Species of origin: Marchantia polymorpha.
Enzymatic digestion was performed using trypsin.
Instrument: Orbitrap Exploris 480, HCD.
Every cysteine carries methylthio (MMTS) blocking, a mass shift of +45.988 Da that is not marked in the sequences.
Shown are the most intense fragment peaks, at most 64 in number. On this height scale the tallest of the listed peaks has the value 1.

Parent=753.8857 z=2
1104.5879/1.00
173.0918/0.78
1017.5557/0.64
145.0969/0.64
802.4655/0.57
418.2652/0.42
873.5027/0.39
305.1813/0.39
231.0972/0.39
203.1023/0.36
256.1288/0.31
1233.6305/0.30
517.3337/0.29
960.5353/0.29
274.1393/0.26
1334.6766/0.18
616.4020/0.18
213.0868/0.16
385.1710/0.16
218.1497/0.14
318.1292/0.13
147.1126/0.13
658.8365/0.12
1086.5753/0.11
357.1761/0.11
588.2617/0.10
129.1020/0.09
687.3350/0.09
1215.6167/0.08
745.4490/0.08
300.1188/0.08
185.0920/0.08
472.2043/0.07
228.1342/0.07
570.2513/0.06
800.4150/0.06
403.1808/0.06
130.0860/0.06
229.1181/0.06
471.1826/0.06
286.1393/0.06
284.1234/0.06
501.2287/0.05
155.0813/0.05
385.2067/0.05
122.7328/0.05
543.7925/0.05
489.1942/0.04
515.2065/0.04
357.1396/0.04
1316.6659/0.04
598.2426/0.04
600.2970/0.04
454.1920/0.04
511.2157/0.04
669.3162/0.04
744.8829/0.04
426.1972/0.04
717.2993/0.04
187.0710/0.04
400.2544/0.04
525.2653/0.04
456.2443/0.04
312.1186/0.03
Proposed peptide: TATESGSAGEVVLSAK
Confidence: 0.99
Next best: none
Calculated mass: 1505.7573 Da
Error: -0.3 ppm
Matched intensity: 89%
Bond coverage: 14 of 15
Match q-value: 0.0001
Protein match: Rhodanese domain-containing protein (AXG93_4295s1340, A0A176WAV0)
Protein's organism: Marchantia polymorpha
Measured neutral mass: 1505.757 Da
Residues the ladder does not order: T1-A2
Identified fragments: 129.1020 -> y1-H2O; 130.0860 -> y1-NH3; 145.0969 -> a2; 147.1126 -> y1; 155.0813 -> b2-H2O; 173.0918 -> b2; 187.0710 -> int. GE; 203.1023 -> int. TE-CO; 213.0868 -> int. TE-H2O; 218.1497 -> y2; 229.1181 -> int. EV; 231.0972 -> int. TE; 256.1288 -> b3-H2O; 274.1393 -> b3; 286.1393 -> int. GEV; 300.1188 -> int. TES-H2O; 305.1813 -> y3; 318.1292 -> int. TES; 357.1761 -> int. AGEV; 385.1710 -> b4-H2O; 385.2067 -> int. GEVV; 400.2544 -> y4-H2O; 403.1808 -> b4; 418.2652 -> y4; 472.2043 -> b5-H2O; 517.3337 -> y5; 543.7925 -> y12-H2O(2+); 616.4020 -> y6; 658.8365 -> y14-H2O(2+); 744.8829 -> prec-H2O(2+); 745.4490 -> y7; 802.4655 -> y8; 873.5027 -> y9; 960.5353 -> y10; 1017.5557 -> y11; 1086.5753 -> y12-H2O; 1104.5879 -> y12; 1215.6167 -> y13-H2O; 1233.6305 -> y13; 1316.6659 -> y14-H2O; 1334.6766 -> y14